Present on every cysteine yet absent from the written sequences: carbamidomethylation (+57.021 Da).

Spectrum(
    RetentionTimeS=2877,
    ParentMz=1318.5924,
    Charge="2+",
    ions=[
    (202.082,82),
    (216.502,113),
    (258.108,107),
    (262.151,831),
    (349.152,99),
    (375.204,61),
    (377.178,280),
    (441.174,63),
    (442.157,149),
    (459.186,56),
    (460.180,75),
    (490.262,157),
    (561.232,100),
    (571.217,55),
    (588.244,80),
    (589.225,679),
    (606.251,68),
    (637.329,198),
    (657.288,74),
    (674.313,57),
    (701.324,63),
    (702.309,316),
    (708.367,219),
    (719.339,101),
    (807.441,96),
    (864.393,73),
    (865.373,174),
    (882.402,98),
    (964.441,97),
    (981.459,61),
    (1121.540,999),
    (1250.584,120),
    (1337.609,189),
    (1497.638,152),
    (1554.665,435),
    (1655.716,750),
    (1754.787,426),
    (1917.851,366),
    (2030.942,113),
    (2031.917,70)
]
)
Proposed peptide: QESNFLYVTGCSEPGCVAFIDSR [99%]
Modifications: only the fixed ones; Elemental formula: C113H170N30O39S2; Monoisotopic mass: 2635.1683 Da; Error: +0.7 ppm; Intensity explained: 93%; Bond coverage: 17 of 22; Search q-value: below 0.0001; Precursor neutral mass: 2635.170 Da
Fragment annotation: {"y2+": 262.151, "y3+": 377.178, "y4+": 490.262, "y5+": 637.329, "y6+": 708.367, "y7+": 807.441, "y10+": 1121.540, "y11+": 1250.584, "y12+": 1337.609, "y13+": 1497.638, "y14+": 1554.665, "y15+": 1655.716, "y16+": 1754.787, "y17+": 1917.851, "y18+": 2030.942, "b2+": 258.108, "b4+": 459.186, "b5+": 606.251, "b6+": 719.339, "b7+": 882.402, "b8+": 981.459, "b4-H2O+": 441.174, "b4-NH3+": 442.157, "b5-H2O+": 588.244, "b5-NH3+": 589.225, "b6-H2O+": 701.324, "b6-NH3+": 702.309, "b7-H2O+": 864.393, "b7-NH3+": 865.373, "b8-NH3+": 964.441, "int SN": 202.082, "int SNF": 349.152, "int NFL": 375.204}

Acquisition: Biological source: Giardia duodenalis assemblage B. Conditions of this sample: strain: WBC6; material: trophozoites; genotype: wild type (untransfected); medium: modified TYI-S-33. Cleavage enzyme: trypsin. Instrument and fragmentation method: Q Exactive HF, HCD.